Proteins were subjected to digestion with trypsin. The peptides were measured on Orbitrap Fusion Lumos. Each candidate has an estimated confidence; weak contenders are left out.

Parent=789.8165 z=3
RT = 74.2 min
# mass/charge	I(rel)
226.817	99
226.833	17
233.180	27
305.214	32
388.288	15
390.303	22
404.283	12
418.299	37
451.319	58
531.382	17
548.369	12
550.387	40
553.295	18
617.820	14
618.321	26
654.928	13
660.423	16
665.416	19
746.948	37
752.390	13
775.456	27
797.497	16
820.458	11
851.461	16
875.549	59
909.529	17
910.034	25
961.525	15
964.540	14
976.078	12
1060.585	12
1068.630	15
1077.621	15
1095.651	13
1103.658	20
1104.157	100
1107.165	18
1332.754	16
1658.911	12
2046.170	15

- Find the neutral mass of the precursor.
  2366.428 Da, the result of (m/z minus 1.00728) times 3.

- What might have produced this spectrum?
  [TMTpro]-ILEN[Deamidated]GEVK[TMTpro]PLDVK[TMTpro]
Conf.: 0.98

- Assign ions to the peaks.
  - 875.549: y5
- 451.319: y1
- 550.387: y2
- 418.299: b1
- 746.948: b8^2+
- 305.214: intact tag
- 775.456: b4
- 910.034: y11-18^2+
- 390.303: a1
- 665.416: y3
- 531.382: b2
- 909.529: b11^2+
- 660.423: b3
- 961.525: b6
- 1060.585: b7

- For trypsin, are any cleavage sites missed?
  None present.

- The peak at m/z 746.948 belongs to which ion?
  The peak at m/z 746.948 comes from b8^2+, that is, the first 8 residues (ILENGEVK), charge 2+.

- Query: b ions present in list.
  b1, b2, b3, b4, b6, b7, b8 and b11.

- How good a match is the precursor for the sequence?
  The computed m/z is 789.8154; the error is therefore +1.4 ppm.